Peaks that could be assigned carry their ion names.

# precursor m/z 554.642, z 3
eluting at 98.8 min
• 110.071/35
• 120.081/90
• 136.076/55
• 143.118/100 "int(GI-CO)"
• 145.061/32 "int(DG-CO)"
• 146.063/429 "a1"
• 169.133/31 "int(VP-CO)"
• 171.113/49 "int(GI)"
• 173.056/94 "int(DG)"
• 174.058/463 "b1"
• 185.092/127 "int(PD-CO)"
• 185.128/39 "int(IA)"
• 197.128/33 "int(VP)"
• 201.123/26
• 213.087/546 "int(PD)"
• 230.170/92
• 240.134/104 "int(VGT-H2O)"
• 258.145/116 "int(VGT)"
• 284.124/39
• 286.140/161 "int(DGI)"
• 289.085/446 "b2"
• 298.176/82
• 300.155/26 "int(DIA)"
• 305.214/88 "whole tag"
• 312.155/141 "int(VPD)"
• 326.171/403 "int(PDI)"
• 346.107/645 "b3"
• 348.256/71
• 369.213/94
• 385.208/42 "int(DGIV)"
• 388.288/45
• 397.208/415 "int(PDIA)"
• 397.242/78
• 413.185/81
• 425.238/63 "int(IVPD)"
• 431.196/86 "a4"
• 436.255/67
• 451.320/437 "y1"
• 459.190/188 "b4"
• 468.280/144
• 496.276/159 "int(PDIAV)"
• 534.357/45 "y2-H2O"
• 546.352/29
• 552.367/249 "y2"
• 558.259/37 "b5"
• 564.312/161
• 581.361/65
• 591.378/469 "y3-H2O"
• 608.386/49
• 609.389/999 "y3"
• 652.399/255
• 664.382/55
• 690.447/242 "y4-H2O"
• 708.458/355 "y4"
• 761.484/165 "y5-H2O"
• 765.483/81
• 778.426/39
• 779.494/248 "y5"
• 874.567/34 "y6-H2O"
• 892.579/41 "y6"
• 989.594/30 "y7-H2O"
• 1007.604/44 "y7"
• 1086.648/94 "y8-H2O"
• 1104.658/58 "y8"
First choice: [+42.0106]-MDGIVPDIAVGTK[+304.2071] (confidence 0.99)
PTMs: acetylation on the N-terminus and a TMTpro tag on K13; Molecular formula: C67[13C]7H125N15[15N]2O23S; Monoisotopic mass: 1660.9030 Da; Bond coverage: 12 of 12; From protein: Polypyrimidine tract-binding protein 1 (Ptbp1, Q00438); Location: 1-13; Organism: Rattus norvegicus; Order not shown by the fragments: none

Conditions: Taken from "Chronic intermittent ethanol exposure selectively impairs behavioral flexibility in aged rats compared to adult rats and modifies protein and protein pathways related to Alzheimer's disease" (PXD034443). Biological source: Rattus norvegicus. The protease used was trypsin. The measurements were made on Q Exactive HF.